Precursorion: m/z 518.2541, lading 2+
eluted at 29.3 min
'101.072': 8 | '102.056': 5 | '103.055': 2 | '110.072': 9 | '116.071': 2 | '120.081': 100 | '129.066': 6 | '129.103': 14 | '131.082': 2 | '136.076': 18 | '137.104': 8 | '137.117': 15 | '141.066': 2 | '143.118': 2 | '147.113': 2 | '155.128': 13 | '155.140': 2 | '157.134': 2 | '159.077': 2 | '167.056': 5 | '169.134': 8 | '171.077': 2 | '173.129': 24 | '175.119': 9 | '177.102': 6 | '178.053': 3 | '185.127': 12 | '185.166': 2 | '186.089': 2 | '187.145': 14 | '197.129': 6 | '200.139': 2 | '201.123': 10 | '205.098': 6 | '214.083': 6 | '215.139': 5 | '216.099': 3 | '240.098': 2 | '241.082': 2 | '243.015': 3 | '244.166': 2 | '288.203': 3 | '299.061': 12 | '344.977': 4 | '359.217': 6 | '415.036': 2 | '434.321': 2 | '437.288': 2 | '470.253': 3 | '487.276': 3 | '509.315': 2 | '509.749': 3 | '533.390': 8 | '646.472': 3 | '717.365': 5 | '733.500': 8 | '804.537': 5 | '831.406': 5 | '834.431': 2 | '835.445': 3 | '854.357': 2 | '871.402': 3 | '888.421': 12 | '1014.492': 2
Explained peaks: y1 +K[Label:13C(6)15N(2)] (155.128); y3 +GF (359.217); y4 +Q (487.276); y6 +TE (717.365); y7 +N (831.406); y8 +G (888.421); b2 +FG (205.098); y1-H2O (137.117); y4-NH3 (470.253); y8-NH3 (871.402); a2 (177.102); Q immonium (101.072); E immonium (102.056); F immonium (120.081)
Candidates, best first:
1. FGNTEQGFK[Label:13C(6)15N(2)] | almost certain, 99%
Monoisotopic mass: 1034.4913 Da | Mass error: +2.3 ppm | Share of listed intensity explained: 42% | Bond coverage: 6 of 8 | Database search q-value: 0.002 | Measured neutral mass: 1034.494 Da

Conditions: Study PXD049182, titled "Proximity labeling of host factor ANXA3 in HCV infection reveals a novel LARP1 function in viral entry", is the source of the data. Conditions of this sample: organism: Homo sapiens; hepatitis C virus; strain: Huh7.5; material: cell lysate streptavidin pull-down; extract: biotinylated proteins, streptavidin enrichment, in-gel trypsin digest. Proteins were digested with trypsin. The mass spectrometer used was Q Exactive, with HCD as the fragmentation method.